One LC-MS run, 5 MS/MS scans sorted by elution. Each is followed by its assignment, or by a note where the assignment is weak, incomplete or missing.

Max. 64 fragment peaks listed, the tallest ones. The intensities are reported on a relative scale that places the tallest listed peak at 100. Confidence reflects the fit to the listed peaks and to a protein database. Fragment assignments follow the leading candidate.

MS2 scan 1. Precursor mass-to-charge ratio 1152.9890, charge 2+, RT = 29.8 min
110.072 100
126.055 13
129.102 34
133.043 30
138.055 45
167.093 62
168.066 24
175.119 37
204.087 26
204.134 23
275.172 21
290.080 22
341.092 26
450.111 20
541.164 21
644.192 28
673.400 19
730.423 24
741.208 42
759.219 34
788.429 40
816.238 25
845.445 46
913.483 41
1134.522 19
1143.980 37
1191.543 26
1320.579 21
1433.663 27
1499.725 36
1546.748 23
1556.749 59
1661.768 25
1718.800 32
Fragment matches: nothing assigned
Likeliest peptide: unidentified

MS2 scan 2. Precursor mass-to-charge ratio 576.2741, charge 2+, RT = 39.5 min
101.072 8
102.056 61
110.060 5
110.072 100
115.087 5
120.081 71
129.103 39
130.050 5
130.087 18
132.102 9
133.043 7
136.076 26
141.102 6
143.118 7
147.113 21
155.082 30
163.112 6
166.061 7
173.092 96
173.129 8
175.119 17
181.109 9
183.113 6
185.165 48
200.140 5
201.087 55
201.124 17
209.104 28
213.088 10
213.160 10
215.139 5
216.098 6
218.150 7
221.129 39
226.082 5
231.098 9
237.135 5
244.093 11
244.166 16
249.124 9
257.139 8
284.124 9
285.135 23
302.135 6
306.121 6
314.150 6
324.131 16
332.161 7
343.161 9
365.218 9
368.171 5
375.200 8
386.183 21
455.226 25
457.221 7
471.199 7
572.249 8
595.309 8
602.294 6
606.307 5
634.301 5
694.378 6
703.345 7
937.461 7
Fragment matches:
| m/z | ion |
|---|---|
| 132.10 | y1 |
| 455.23 | y4 |
| 602.29 | y5 |
| 703.35 | y6 |
| 201.09 | b2 |
| 302.14 | b3 |
| 284.12 | b3-H2O |
| 173.09 | a2 |
| 324.13 | internal HAD |
| 368.17 | internal TFH-H2O |
| 386.18 | internal TFH |
| 457.22 | internal TFHA |
| 471.20 | internal FHAD |
| 102.06 | immonium E |
| 110.07 | immonium H |
| 120.08 | immonium F |
Likeliest peptide: AETFTFHADI
Posterior probability: 85%
Modified residues: none
Matched intensity: 47%

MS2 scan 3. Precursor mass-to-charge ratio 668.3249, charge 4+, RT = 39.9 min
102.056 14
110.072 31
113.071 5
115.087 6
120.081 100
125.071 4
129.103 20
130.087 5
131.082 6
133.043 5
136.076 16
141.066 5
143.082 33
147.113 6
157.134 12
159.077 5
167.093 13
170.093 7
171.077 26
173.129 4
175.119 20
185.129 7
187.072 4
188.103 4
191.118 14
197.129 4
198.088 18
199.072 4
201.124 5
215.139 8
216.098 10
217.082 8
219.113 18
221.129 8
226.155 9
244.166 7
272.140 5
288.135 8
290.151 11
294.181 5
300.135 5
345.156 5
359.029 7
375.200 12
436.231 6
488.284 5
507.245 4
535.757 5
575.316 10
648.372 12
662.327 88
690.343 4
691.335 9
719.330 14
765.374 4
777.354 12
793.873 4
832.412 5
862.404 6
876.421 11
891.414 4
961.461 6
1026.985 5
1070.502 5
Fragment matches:
| m/z | ion |
|---|---|
| 175.12 | y1 |
| 436.23 | y3 |
| 662.33 | y5 |
| 777.35 | y6 |
| 876.42 | y7 |
| 1070.50 | y8 |
| 535.76 | y8 2+ |
| 793.87 | y12 2+ |
| 862.40 | y13 2+ |
| 1026.99 | y16 2+ |
| 765.37 | y18 3+ |
| 159.08 | b2 |
| 141.07 | b2-H2O |
| 288.14 | b3-H2O |
| 131.08 | a2 |
| 173.13 | internal LS-CO |
| 191.12 | internal FA-CO |
| 199.07 | internal SE-H2O |
| 201.12 | internal LS |
| 217.08 | internal SE |
| 219.11 | internal FA |
| 102.06 | immonium E |
| 110.07 | immonium H |
| 120.08 | immonium F |
| 133.04 | immonium C(cam) |
Likeliest peptide: GTFAQLSELHC[Carbamidomethyl]DKLH[Carbamidomethyl]VDPENFR
Posterior probability: 65%

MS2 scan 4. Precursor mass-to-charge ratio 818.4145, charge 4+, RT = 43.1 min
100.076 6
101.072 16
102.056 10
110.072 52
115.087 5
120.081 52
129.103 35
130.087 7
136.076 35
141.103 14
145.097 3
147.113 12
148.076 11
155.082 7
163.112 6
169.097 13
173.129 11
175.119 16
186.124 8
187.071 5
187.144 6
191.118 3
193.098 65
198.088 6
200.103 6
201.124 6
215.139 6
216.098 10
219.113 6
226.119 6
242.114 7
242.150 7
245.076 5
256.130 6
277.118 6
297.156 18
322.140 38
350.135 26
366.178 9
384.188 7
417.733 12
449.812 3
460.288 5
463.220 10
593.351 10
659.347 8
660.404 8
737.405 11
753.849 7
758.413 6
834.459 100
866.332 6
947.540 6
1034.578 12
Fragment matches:
| m/z | ion |
|---|---|
| 175.12 | y1 |
| 593.35 | y5 |
| 737.41 | y7 |
| 834.46 | y8 |
| 417.73 | y8 2+ |
| 947.54 | y9 |
| 1034.58 | y10 |
| 350.14 | b2 |
| 463.22 | b3 |
| 866.33 | b6 |
| 753.85 | b12 2+ |
| 193.10 | a1 |
| 322.14 | a2 |
| 141.10 | internal PA-CO |
| 155.08 | internal PG |
| 169.10 | internal PA |
| 173.13 | internal LS-CO |
| 198.09 | internal QS-H2O |
| 200.10 | internal AQ |
| 201.12 | internal LS |
| 216.10 | internal QS |
| 242.11 | internal PGS |
| 256.13 | internal SPA |
| 297.16 | internal PAQ |
| 384.19 | internal SPAQ |
| 101.07 | immonium Q |
| 102.06 | immonium E |
| 110.07 | immonium H |
| 120.08 | immonium F |
| 136.08 | immonium Y |
Likeliest peptide: [Carbamidomethyl]-YEIENC[Carbamidomethyl]LANKVDLSFSPAQSLPGSPAHLR
Posterior probability: 25%
Other candidates: YE[Carbamidomethyl]IENC[Carbamidomethyl]LANKVDLSFSPAQSLPGSPAHLR (prob. 15%)

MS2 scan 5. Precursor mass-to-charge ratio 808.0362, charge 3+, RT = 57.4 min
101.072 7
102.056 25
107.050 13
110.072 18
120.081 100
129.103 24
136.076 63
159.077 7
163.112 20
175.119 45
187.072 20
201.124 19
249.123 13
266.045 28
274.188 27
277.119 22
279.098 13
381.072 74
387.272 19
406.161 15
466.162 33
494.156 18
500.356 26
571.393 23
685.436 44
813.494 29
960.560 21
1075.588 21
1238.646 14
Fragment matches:
| m/z | ion |
|---|---|
| 175.12 | y1 |
| 274.19 | y2 |
| 387.27 | y3 |
| 500.36 | y4 |
| 571.39 | y5 |
| 685.44 | y6 |
| 813.49 | y7 |
| 960.56 | y8 |
| 1075.59 | y9 |
| 1238.65 | y10 |
| 266.05 | b2 |
| 381.07 | b3 |
| 494.16 | b4 |
| 466.16 | a4 |
| 159.08 | internal GE-CO |
| 187.07 | internal GE |
| 249.12 | internal FE-CO |
| 277.12 | internal FE |
| 279.10 | internal YD |
| 406.16 | internal FEE |
| 101.07 | immonium Q |
| 102.06 | immonium E |
| 120.08 | immonium F |
| 136.08 | immonium Y |
Likeliest peptide: NC[Trioxidation]DLFEEVGEYDFQNALIVR
Posterior probability: 90%
Modified residues: trioxidation on C2
Matched intensity: 88%

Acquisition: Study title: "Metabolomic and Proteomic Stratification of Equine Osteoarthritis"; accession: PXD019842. Species of origin: Equus caballus. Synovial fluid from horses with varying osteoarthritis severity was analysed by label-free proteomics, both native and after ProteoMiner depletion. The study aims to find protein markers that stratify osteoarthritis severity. The sample: material: synovial fluid; extract: native (no depletion). The proteins underwent trypsin digestion. Tandem mass spectra were obtained on Q Exactive.